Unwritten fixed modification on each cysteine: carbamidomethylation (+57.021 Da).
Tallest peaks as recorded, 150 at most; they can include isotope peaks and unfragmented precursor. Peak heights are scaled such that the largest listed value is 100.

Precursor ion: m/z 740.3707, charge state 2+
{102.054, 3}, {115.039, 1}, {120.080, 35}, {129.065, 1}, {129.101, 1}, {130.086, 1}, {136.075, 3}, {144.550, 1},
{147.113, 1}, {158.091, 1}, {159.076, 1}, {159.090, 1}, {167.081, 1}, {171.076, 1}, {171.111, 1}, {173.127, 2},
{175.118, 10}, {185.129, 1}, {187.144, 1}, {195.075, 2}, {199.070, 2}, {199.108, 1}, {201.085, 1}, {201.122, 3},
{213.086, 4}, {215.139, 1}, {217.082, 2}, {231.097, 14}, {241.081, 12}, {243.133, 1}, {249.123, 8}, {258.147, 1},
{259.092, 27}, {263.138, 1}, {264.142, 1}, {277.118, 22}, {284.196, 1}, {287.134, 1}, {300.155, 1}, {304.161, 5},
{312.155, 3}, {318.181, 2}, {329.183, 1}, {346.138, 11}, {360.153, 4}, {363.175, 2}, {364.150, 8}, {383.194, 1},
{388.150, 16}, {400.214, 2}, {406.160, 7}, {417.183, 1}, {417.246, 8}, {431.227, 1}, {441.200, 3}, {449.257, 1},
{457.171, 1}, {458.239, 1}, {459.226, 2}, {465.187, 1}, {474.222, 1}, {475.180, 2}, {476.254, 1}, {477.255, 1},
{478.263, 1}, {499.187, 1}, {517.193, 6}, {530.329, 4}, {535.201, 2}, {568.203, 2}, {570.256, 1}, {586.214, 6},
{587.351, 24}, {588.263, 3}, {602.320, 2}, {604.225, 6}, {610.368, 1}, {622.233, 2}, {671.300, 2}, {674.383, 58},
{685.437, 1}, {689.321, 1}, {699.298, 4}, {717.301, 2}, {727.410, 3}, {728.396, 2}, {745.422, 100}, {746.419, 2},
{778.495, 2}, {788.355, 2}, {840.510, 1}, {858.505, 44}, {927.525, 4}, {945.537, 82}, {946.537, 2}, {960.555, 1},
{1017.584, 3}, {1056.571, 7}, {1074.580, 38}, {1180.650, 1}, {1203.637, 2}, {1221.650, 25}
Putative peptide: EEFESLASGLLER - near certain, 99%
Mods: none
Chemical formula: C64H102N16O24
Monoisotopic mass: 1478.7253 Da
Precursor error: +1.1 ppm
Intensity explained: 88%
Bonds covered: 11 of 12
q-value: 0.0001
Residues the ladder does not order: none
Ions assigned: 102.054 -> a1, 120.080 -> Imm-F, 158.091 -> y1-NH3, 159.076 -> internal-AS, 171.111 -> internal-GL, 173.127 -> internal-SL-CO, 175.118 -> y1, 185.129 -> internal-LA, 199.070 -> internal-ES-H2O, 201.122 -> internal-SL, 215.139 -> internal-LE-CO, 217.082 -> internal-ES, 231.097 -> a2, 241.081 -> b2-H2O, 243.133 -> internal-LE, 249.123 -> internal-EF-CO, 258.147 -> internal-SGL, 259.092 -> b2, 277.118 -> internal-EF, 284.196 -> internal-GLL, 287.134 -> y2-NH3, 304.161 -> y2, 329.183 -> y6-NH3++, 346.138 -> internal-FES-H2O, 364.150 -> internal-FES, 388.150 -> b3-H2O, 400.214 -> y3-NH3, 406.160 -> b3, 417.246 -> y3, 517.193 -> b4-H2O, 530.329 -> y4, 535.201 -> b4, 587.351 -> y5, 602.320 -> y11-H2O++, 604.225 -> b5-H2O, 622.233 -> b5, 674.383 -> y6, 727.410 -> y7-H2O, 728.396 -> y7-NH3, 745.422 -> y7, 746.419 -> y7 isotope, 788.355 -> b7-H2O, 858.505 -> y8, 927.525 -> y9-H2O, 945.537 -> y9, 946.537 -> y9 isotope, 1056.571 -> y10-H2O, 1074.580 -> y10, 1203.637 -> y11-H2O, 1221.650 -> y11

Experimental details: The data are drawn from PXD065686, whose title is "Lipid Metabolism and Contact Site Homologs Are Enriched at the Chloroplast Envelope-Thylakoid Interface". Species: Lathyrus oleraceus. Experimental condition: material: chloroplast membrane fraction; extract: sucrose gradient membrane fraction, in-gel tryptic digest. For digestion, trypsin was used. These spectra were measured on Orbitrap Eclipse.